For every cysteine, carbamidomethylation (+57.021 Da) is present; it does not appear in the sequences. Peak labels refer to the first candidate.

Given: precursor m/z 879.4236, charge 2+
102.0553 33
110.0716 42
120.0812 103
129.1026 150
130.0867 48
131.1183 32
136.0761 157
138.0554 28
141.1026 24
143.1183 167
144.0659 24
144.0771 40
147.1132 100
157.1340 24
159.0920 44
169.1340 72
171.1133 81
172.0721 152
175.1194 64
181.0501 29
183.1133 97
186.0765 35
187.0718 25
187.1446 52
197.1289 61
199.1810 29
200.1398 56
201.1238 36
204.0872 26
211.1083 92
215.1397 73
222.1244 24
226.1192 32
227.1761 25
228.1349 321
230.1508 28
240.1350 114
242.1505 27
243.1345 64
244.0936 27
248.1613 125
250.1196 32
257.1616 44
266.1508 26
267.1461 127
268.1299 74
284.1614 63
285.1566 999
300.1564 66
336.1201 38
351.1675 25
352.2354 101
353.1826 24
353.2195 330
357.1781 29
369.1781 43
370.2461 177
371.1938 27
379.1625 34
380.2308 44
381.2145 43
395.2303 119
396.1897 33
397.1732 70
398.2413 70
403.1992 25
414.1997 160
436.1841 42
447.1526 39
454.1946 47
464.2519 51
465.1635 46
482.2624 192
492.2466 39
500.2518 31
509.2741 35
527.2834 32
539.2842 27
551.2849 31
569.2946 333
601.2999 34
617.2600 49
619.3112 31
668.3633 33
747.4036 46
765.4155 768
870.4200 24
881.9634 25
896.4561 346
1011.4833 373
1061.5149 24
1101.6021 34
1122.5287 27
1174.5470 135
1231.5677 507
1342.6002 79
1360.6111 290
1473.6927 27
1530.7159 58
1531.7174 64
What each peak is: imm E = 102.0553, imm F = 120.0812, y(1)-H2O = 129.1026, y(1)-NH3 = 130.0867, imm Y = 136.0761, int(GL-CO) = 143.1183, int(NG-CO) = 144.0771, y(1) = 147.1132, int(PV-CO) = 169.1340, int(GL) = 171.1133, int(NG) = 172.0721, int(EG) = 187.0718, int(PV) = 197.1289, a(2) = 200.1398, b(2)-NH3 = 211.1083, int(LE-CO) = 215.1397, b(2) = 228.1349, y(2)-H2O = 230.1508, int(LE) = 243.1345, y(2) = 248.1613, a(3) = 257.1616, int(PVS-H2O) = 266.1508, b(3)-H2O = 267.1461, b(3)-NH3 = 268.1299, int(PVS) = 284.1614, b(3) = 285.1566, int(GLE) = 300.1564, int(GYD) = 336.1201, int(GLEG) = 357.1781, a(4) = 370.2461, int(PVSS) = 371.1938, b(4)-H2O = 380.2308, b(4)-NH3 = 381.2145, y(3) = 395.2303, b(4) = 398.2413, int(NGLE) = 414.1997, y(4)-H2O = 464.2519, int(EGYD) = 465.1635, y(4) = 482.2624, b(5)-H2O = 509.2741, b(5) = 527.2834, y(5)-H2O = 551.2849, y(5) = 569.2946, int(PVSSFT) = 619.3112, y(6) = 668.3633, y(7)-H2O = 747.4036, y(7) = 765.4155, precursor-H2O++ = 870.4200, y(8) = 896.4561, y(9) = 1011.4833, y(10) = 1174.5470, y(11) = 1231.5677, y(12)-H2O = 1342.6002, y(12) = 1360.6111, y(13) = 1473.6927, y(14) = 1530.7159, y(14) 13C = 1531.7174
Candidates, best first:
#1 INGLEGYDMPVSSFTK 0.99
Molecular formula: C78H120N18O26S
Precursor error: -0.9 ppm
Share of listed intensity explained: 79%

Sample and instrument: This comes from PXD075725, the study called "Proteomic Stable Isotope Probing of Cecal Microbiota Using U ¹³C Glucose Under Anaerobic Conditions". Sample details: organism: mouse cecal microbiota; treatment: 100% U-13C glucose labelling; medium: deoxygenated M9 medium with 0.3 g/L sodium thioglycolate; setting: anaerobic incubation. Proteins were digested with trypsin. Acquisition details: instrument Orbitrap Fusion Lumos, fragmentation HCD.